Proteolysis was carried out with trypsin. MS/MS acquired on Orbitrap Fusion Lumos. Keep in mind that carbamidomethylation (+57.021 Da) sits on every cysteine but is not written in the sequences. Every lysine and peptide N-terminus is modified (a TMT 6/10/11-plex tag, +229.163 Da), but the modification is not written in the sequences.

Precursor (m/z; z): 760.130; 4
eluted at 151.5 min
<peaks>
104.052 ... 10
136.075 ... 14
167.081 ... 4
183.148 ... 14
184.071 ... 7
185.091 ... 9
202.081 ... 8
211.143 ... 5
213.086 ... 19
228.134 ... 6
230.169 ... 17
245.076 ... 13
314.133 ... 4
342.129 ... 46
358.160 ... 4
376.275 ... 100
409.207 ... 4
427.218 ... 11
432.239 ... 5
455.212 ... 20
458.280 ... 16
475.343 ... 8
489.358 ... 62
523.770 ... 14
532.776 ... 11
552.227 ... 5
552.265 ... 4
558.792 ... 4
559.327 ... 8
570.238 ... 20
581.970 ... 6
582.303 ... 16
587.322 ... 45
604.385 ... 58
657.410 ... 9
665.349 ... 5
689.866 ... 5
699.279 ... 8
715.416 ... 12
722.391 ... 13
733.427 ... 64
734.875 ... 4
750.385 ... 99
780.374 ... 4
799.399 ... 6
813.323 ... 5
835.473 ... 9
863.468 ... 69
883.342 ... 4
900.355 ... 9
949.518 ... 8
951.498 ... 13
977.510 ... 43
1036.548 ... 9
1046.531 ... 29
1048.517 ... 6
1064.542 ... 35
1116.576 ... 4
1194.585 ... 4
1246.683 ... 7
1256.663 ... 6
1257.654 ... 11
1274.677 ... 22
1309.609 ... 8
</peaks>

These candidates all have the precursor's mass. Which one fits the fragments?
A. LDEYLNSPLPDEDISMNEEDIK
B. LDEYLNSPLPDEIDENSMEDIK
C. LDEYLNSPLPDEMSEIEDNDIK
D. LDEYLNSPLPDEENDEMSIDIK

B - LDEYLNSPLPDEIDENSMEDIK. b and y ions matched in the spectrum: 12 for A, 14 for B, 10 for C and 10 for D.

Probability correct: 0.99
Ions assigned: {"104.052": "imm M", "136.075": "imm Y", "167.081": "int SP-H2O", "183.148": "int PL-CO", "184.071": "int NS-H2O", "185.091": "int SP", "202.081": "int NS", "211.143": "int PL", "213.086": "int PD", "228.134": "int LN", "230.169": "tag ion", "245.076": "int DE", "342.129": "int PDE", "358.160": "int DEI", "376.275": "y1", "455.212": "int LPDE", "458.280": "b2", "489.358": "y2", "552.265": "int PLPDE", "559.327": "a3", "570.238": "int PDEID", "587.322": "b3", "604.385": "y3", "665.349": "int PLPDEI", "699.279": "int PDEIDE", "715.416": "y4-H2O", "722.391": "a4", "733.427": "y4", "750.385": "b4", "835.473": "a5", "863.468": "b5", "949.518": "a6", "951.498": "y6", "977.510": "b6", "1036.548": "a7", "1046.531": "b7-H2O", "1048.517": "y7-NH3", "1064.542": "b7", "1194.585": "y8", "1246.683": "a9", "1256.663": "b9-H2O", "1257.654": "b9-NH3", "1274.677": "b9", "1309.609": "y9"}